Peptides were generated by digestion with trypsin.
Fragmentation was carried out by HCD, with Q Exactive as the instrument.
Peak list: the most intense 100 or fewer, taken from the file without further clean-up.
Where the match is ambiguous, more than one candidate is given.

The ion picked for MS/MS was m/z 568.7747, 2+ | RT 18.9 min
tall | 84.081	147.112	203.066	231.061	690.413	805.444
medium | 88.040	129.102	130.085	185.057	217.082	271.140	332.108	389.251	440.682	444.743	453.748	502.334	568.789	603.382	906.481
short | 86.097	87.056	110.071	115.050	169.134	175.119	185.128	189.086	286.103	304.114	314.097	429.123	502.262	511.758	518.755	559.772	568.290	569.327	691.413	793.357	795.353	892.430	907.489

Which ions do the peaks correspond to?
147.112 y1 +K; 389.251 y2 +K[GG]; 502.334 y3 +L; 603.382 y4 +T; 690.413 y5 +S; 805.444 y6 +D; 906.481 y7 +T; 453.748 y7^2+; 231.061 b2 +DD; 332.108 b3 +T; 129.102 y1-H2O; 130.085 y1-NH3; 444.743 y7-H2O^2+; 314.097 b3-H2O; 429.123 b4-H2O; 88.040 a1; 203.066 a2; 304.114 a3; 559.772 p-H2O^2+; 189.086 internal ST; 217.082 internal DT; 84.081 immonium K-NH3; 86.097 immonium L/I; 691.413 y5 isotope; 907.489 y7 isotope

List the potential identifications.
DDTDSTLK[GG]K
Probability: 99%

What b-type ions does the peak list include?
b2 and b3.